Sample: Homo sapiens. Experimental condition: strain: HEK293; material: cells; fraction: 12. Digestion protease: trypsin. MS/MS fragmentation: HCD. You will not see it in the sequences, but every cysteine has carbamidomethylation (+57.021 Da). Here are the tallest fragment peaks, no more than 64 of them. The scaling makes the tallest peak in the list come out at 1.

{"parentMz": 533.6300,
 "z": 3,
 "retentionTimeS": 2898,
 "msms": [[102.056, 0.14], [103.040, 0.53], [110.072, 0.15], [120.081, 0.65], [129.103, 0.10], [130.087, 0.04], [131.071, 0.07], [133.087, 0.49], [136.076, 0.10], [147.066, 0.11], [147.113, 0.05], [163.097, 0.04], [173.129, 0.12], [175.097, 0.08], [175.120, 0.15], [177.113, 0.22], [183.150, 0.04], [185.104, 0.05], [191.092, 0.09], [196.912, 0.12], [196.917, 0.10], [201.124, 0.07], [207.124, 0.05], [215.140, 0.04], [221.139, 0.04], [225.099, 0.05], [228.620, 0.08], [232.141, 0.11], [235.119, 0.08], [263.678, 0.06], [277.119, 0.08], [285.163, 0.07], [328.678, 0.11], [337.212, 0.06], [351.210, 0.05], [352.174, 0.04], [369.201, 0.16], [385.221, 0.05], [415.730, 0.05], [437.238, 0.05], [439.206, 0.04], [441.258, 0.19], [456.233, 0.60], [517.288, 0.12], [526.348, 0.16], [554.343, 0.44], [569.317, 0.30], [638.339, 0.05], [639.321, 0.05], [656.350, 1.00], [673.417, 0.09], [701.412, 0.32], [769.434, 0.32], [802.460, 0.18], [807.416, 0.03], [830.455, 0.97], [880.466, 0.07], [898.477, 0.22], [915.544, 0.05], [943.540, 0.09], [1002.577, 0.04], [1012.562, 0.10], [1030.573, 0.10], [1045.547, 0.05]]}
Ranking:
* GRVQLFEISLSHGR: good, 90%
Formula: C70H115N23O20; Theoretical neutral mass: 1597.8689 Da; Precursor error: -0.4 ppm; Bond coverage: 10 of 13; Taxon: Homo sapiens; Order taken from the database: G1-Q4
Matched peaks: immonium E 102.056 | immonium H 110.072 | immonium F 120.081 | int. IS-CO 173.129 | y1 175.120 | y3 2+ 185.104 | int. IS 201.124 | int. SH 225.099 | y4 2+ 228.620 | y2 232.141 | int. FE 277.119 | y5 2+ 285.163 | y6 2+ 328.678 | b6 2+ 351.210 | y3-NH3 352.174 | y3 369.201 | y7 2+ 385.221 | b7 2+ 415.730 | y4-NH3 439.206 | b4 441.258 | y4 456.233 | a5 526.348 | b5 554.343 | y5 569.317 | y6-H2O 638.339 | y6-NH3 639.321 | y6 656.350 | a6 673.417 | b6 701.412 | y7 769.434 | a7 802.460 | b7 830.455 | y8-H2O 880.466 | y8 898.477 | a8 915.544 | b8 943.540 | a9 1002.577 | b9-H2O 1012.562 | b9 1030.573 | y9 1045.547